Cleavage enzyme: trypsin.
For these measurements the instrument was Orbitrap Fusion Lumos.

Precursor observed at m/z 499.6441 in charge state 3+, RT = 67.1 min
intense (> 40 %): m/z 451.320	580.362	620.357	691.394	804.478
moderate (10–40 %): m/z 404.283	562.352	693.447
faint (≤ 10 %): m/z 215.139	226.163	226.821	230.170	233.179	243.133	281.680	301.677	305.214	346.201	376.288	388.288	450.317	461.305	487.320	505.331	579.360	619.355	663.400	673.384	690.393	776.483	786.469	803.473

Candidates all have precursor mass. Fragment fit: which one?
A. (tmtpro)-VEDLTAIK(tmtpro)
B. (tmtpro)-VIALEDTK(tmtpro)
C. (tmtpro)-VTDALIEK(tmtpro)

C. Count the b and y ions that match: 3 for A, 3 for B and 9 for C.

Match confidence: firm, 99%
Interpreted peaks: b4 = 691.39; b3 = 620.36; y2 = 580.36; b5 = 804.48; y1 = 451.32; y3 = 693.45; b1 = 404.28; y2-H2O = 562.35; a5 = 776.48; a4 = 663.40; intact tag = 305.21; y2-H2O++ = 281.68; int. IE-CO = 215.14; b2 = 505.33; a1 = 376.29; int. IE = 243.13; b2-H2O = 487.32; y1++ = 226.16; b5-H2O = 786.47; b4-H2O = 673.38